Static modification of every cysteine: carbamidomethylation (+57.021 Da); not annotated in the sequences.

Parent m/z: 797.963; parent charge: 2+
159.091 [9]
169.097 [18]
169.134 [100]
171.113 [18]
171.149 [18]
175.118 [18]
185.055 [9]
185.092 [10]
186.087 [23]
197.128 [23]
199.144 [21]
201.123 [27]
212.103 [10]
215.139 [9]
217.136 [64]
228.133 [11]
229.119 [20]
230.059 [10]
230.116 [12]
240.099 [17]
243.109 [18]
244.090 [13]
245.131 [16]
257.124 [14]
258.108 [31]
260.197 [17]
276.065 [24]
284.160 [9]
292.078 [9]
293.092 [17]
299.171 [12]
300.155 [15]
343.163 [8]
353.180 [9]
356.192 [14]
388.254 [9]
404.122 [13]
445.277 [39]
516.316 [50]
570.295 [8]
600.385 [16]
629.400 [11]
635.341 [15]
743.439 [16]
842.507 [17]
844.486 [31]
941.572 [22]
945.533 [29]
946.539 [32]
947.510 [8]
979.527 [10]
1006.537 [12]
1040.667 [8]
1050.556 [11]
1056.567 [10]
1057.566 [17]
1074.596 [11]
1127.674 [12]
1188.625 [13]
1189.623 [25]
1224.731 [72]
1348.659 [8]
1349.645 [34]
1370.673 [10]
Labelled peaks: 175.12 (y1 +R), 600.39 (y6), 842.51 (y8 +LE), 941.57 (y9 +V), 1127.67 (y11 +SV), 1224.73 (y12 +P), 258.11 (b2 +EQ), 240.10 (b2-H2O), 353.18 (b3-H2O), 230.12 (a2)
Hits:
- EQLPSVVLEGLLAAR, 0.99
Modifications: none
Formula: C71H123N19O22
Theoretical neutral mass: 1593.9090 Da
Share of listed intensity explained: 18%
Bonds covered: 7 of 14
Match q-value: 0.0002
Precursor neutral mass: 1593.911 Da
Residues whose order the peaks leave open: E1-Q2, S5-V6, L8-E9, G10-A14

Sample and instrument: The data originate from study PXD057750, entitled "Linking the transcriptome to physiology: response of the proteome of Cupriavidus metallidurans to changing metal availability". The material is from Cupriavidus metallidurans CH34. The sample: medium: Tris-buffered mineral salt medium with sodium gluconate. Protein digestion was performed with trypsin. Precursors were fragmented using HCD; instrument: Orbitrap Exploris 480.